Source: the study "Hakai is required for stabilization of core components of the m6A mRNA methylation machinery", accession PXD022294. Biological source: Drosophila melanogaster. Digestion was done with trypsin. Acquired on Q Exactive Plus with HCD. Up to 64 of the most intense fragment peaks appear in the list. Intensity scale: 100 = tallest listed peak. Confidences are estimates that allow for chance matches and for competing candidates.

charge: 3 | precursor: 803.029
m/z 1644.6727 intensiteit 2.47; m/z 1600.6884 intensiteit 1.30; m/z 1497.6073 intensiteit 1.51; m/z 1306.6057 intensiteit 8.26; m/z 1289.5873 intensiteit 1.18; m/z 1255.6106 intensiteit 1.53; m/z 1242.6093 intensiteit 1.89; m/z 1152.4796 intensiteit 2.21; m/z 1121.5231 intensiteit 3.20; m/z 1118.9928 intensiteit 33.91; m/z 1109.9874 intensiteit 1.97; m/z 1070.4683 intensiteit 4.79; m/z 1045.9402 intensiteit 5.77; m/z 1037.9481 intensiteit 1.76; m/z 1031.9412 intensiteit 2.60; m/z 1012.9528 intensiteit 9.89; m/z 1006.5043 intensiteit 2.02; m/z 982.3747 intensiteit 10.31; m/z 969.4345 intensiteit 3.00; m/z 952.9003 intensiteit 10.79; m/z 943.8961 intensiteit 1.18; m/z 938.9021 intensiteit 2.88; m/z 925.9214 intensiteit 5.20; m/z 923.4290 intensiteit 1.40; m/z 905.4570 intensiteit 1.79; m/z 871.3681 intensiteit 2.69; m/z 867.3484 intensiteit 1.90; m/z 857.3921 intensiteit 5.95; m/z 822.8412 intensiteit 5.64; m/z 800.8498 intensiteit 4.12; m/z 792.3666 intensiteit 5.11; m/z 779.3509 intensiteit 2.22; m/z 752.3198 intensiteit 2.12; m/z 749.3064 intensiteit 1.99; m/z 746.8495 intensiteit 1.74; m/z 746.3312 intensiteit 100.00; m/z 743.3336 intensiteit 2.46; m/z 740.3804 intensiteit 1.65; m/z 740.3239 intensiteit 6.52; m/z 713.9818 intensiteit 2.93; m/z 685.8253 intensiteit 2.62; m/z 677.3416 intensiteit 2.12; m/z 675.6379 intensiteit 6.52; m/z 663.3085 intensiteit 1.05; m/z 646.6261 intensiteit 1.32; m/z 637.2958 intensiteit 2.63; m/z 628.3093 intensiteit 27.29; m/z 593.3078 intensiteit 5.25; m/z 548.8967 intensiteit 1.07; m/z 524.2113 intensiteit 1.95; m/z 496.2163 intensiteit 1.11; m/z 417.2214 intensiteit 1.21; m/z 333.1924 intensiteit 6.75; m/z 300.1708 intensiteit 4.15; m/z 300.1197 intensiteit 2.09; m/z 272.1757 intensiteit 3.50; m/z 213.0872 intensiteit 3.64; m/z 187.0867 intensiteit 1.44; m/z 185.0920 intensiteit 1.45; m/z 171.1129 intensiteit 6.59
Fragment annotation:
333.1924  y2 +WK
593.3078  y4 +PY
740.3804  y5 +F
1255.6106  y9
628.3093  y9++
685.8253  y10++ +D
743.3336  y11++ +D
1600.6884  y12 +D
800.8498  y12++
857.3921  y13++ +L
925.9214  y14++ +H
969.4345  y15++ +S
1012.9528  y16++ +S
1070.4683  y17++ +D
713.9818  y17+++
1118.9928  y18++ +P
746.3312  y18+++
779.3509  y19+++ +V
171.1129  b2 +AV
1152.4796  b11
1037.9481  b18++
1109.9874  y18-H2O++
300.1197  int(PDS)
524.2113  int(PDSSH)
637.2958  int(PDSSHL)
Leading candidate: AVPDSSHLDDDERTEFPYWK
Confidence: secure
Modified residues: none
Formula: C107H151N27O37
Share of listed intensity explained: 68%
Bond coverage: 14 of 19
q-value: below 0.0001
Measured neutral mass: 2406.065 Da
Stretches of unproven order: E12-E15, P17-Y18, W19-K20
Likely co-fragmented peptide: LWGQDTIDLM[+15.9949]QNR (2+), giving b2 300.1708, y3 417.2214, y5 677.3416, y6 792.3666, y7 905.4570, y8 1006.5043, y9 1121.5231, y11 1306.6057